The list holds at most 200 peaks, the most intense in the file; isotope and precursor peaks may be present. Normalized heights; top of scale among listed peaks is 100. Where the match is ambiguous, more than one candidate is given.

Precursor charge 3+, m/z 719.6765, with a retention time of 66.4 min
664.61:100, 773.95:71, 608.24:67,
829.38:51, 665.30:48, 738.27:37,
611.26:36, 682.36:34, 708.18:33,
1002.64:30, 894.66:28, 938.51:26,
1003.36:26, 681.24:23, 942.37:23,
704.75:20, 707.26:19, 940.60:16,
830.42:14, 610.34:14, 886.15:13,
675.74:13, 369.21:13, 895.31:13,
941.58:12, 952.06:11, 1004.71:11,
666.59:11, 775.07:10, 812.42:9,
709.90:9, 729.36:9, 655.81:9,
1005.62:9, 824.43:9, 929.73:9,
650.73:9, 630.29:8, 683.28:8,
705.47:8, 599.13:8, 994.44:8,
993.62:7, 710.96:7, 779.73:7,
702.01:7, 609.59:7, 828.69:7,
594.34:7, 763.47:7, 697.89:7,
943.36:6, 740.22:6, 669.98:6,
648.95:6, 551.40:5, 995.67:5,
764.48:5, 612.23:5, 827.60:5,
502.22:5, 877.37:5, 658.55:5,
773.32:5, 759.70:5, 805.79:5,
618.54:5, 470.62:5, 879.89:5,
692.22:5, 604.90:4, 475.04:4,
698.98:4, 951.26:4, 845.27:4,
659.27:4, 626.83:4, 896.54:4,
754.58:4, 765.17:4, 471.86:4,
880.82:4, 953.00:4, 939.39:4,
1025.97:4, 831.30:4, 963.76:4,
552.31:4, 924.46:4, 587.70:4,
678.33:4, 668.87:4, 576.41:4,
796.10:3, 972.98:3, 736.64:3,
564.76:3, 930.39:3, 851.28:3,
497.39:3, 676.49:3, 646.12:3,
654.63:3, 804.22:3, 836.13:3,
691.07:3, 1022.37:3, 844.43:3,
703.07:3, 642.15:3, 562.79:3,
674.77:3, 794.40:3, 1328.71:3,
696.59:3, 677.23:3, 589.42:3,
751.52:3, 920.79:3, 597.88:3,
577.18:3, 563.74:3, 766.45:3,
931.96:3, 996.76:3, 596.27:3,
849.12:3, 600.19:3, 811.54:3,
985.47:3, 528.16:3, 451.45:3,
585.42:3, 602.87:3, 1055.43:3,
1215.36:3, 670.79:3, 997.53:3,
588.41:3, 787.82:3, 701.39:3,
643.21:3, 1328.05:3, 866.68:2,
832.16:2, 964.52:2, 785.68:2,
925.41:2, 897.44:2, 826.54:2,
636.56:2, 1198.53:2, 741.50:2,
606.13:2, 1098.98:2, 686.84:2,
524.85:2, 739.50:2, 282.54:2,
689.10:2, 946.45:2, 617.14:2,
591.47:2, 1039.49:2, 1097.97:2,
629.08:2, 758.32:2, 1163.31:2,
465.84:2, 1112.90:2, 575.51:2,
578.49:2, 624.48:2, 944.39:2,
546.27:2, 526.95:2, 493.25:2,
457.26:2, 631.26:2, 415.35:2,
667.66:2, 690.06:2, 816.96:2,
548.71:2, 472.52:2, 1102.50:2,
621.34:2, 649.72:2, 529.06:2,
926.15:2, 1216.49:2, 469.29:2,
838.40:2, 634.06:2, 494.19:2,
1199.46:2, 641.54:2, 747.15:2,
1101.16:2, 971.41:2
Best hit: DPNDHTVC(cam)YLLFANQSEK(+6) (prob. 0.99)
Modifications: carbamidomethylation on C8 and a heavy SILAC label on K18
Formula: C87[13C]6H139N25O32S
Precursor error: +6.3 ppm
Matched intensity: 39%
Measured neutral mass: 2156.008 Da
Assignments: 369.21 [y3], 599.13 [b10-H2O^2], 608.24 [b10^2], 611.26 [y5], 612.23 [y5 isotope], 655.81 [b11-H2O^2], 664.61 [b11^2], 682.36 [y6], 683.28 [y6 isotope], 729.36 [b12-H2O^2], 738.27 [b12^2], 773.95 [b13^2], 812.42 [y7-NH3], 829.38 [y7], 830.42 [y7 isotope], 895.31 [b15^2], 938.51 [b16^2], 942.37 [y8], 943.36 [y8 isotope], 1003.36 [b17^2]

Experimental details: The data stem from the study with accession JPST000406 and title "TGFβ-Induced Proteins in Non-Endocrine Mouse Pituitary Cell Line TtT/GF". Sample from Mus musculus. Experimental condition: strain: TtT/GF; material: cultured cells; silac mix: vehicle (light) and SB431542 TGFβ receptor I inhibitor (heavy); fraction: fraction 3. Digestion enzyme: trypsin. Recorded on LTQ Orbitrap. Fragment masses are of low resolution, good to about 0.5 m/z.